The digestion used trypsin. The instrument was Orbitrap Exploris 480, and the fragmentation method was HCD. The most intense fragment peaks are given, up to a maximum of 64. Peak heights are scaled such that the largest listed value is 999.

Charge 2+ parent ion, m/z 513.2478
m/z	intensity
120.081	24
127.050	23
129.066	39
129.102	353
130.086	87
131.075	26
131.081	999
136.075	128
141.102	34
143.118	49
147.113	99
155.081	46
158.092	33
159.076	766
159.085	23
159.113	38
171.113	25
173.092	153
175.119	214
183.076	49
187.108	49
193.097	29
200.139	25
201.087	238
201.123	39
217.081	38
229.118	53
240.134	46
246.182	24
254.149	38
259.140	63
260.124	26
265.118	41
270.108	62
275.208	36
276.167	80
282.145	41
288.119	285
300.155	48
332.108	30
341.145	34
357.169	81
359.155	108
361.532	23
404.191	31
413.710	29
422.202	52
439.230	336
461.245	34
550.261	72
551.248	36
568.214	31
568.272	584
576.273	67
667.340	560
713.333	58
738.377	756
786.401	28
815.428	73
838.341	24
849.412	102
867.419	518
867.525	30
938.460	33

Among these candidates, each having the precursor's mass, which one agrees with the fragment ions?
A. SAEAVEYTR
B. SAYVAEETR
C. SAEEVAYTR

Which one? A, SAEAVEYTR. b and y ions matched to peaks: 11 for A, 5 for B and 8 for C.

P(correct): 99%
Fragment matches:
  131.081 a2
  136.075 imm(Y)
  143.118 internal AV-CO
  158.092 y1-NH3
  159.076 b2
  171.113 internal AV
  173.092 internal AE-CO
  175.119 y1
  183.076 internal AE-H2O
  201.087 internal AE
  201.123 internal VE-CO
  229.118 internal VE
  259.140 y2-NH3
  260.124 a3
  265.118 internal YT
  270.108 b3-H2O
  276.167 y2
  282.145 internal EAV-H2O
  288.119 b3
  300.155 internal EAV
  341.145 b4-H2O
  359.155 b4
  422.202 y3-NH3
  439.230 y3
  550.261 y4-H2O
  551.248 y4-NH3
  568.272 y4
  667.340 y5
  738.377 y6
  849.412 y7-H2O
  867.419 y7
  938.460 y8